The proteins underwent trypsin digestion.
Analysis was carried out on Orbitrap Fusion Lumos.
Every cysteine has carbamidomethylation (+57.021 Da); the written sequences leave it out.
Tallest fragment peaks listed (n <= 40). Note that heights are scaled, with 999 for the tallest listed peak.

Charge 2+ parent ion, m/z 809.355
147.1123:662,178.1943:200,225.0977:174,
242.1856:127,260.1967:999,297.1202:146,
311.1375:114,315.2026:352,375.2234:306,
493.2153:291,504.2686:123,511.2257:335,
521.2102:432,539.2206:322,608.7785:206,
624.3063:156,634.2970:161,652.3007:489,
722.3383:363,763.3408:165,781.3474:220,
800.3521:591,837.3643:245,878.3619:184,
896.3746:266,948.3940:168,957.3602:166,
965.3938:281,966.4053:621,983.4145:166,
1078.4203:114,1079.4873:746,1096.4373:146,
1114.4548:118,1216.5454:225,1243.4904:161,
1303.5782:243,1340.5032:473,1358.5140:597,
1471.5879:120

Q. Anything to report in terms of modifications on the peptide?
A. No, there is none to report.

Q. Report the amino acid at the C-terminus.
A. Lysine, K.

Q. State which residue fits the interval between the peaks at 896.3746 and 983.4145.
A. The gap comes to 87.0399. The residue that fits is serine (S), residue mass 87.0320.

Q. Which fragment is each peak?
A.
y1 +K: 147.1123
y2 +L: 260.1967
y3 +D: 375.2234
y4 +E: 504.2686
y6 +SM: 722.3383
y7 +D: 837.3643
y8 +E: 966.4053
y9 +L: 1079.4873
y10 +H: 1216.5454
y10++: 608.7785
y11 +S: 1303.5782
b5: 539.2206
b6 +L: 652.3007
b7 +E: 781.3474
b8 +D: 896.3746
b9 +S: 983.4145
b10 +M: 1114.4548
b11 +E: 1243.4904
b12 +D: 1358.5140
b13 +L: 1471.5879
y2-H2O: 242.1856
y8-H2O: 948.3940
b3-H2O: 297.1202
b5-H2O: 521.2102
b6-H2O: 634.2970
b7-H2O: 763.3408
b8-H2O: 878.3619
b9-H2O: 965.3938
b10-H2O: 1096.4373
b12-H2O: 1340.5032
a5: 511.2257
a6: 624.3063
p-H2O++: 800.3521
int SH: 225.0977

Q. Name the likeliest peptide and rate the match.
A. EGQSHLEDSMEDLK
Probability: 99%

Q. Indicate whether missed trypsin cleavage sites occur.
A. Count: 0.